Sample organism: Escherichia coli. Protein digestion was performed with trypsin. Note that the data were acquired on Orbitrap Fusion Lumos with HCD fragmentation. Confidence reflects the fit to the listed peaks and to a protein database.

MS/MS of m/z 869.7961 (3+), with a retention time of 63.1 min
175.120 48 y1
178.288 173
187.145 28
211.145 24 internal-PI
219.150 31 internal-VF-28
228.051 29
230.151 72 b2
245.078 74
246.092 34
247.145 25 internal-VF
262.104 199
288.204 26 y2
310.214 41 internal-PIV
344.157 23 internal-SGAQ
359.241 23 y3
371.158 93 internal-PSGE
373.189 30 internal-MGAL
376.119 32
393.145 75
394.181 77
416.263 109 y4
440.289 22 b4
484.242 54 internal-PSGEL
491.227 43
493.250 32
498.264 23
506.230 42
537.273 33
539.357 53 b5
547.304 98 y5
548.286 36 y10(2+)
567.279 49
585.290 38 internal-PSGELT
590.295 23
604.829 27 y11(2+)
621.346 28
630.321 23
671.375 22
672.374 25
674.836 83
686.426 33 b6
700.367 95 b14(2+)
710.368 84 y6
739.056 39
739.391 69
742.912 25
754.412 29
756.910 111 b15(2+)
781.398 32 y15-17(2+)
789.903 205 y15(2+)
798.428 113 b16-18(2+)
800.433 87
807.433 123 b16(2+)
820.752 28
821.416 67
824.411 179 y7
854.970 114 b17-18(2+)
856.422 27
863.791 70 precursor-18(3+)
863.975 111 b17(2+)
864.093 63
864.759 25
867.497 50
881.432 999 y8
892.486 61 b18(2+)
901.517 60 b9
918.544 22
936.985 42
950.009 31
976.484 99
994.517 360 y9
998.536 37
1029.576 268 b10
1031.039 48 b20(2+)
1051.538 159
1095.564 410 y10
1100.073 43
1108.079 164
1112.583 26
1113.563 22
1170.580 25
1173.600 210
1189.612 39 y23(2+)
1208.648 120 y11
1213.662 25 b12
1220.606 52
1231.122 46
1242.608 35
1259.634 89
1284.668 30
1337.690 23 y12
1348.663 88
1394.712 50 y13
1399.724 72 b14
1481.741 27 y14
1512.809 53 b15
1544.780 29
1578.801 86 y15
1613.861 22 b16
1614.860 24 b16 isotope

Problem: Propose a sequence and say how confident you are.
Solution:
* TKPIVFSGAQPSGELTIGNYMGALR (prob. 0.99)

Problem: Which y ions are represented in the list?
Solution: y1, y2, y3, y4, y5, y6, y7, y8, y9, y10, y11, y12, y13, y14, y15 and y23.

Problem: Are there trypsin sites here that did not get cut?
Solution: Missed sites: 0.

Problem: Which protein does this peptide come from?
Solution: Tryptophan--tRNA ligase (trpS, P67589), residues 2 to 26.

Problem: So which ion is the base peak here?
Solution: m/z 881.432: y8, the last 8 residues (GNYMGALR), charge 1+.